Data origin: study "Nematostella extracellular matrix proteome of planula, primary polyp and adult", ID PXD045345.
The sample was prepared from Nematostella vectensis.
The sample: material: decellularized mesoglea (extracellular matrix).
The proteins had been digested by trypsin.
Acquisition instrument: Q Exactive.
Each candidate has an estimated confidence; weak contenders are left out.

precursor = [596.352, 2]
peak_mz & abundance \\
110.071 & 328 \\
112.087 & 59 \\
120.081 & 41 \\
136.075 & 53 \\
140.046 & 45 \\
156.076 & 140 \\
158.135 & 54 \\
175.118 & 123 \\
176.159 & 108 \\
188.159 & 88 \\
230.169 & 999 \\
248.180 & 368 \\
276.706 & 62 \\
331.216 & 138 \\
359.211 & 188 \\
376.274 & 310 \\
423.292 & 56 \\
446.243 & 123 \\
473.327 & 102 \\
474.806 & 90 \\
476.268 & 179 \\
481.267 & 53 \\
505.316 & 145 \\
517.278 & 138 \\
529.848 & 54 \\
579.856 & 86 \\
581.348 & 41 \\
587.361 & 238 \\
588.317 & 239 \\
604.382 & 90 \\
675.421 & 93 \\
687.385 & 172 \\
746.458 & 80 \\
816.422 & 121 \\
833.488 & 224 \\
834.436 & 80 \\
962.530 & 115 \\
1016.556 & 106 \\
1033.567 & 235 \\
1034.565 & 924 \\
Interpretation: (tmt)-ESAAVEK(tmt) (high)
Mods: a TMT 6/10/11-plex tag on the N-terminus and a TMT 6/10/11-plex tag on K7
Explained intensity: 48%
Backbone bonds with an ion: 6 of 6
Taxon: Nematostella vectensis
Observed mass: 1190.689 Da
Order not fixed by the main ion series: none
Peak identities:
mz,ion
230.169,tag ion
331.216,a1
359.211,b1
376.274,y1
446.243,b2
505.316,y2
517.278,b3
587.361,y3-17
588.317,b4
604.382,y3
675.421,y4
687.385,b5
746.458,y5
816.422,b6
833.488,y6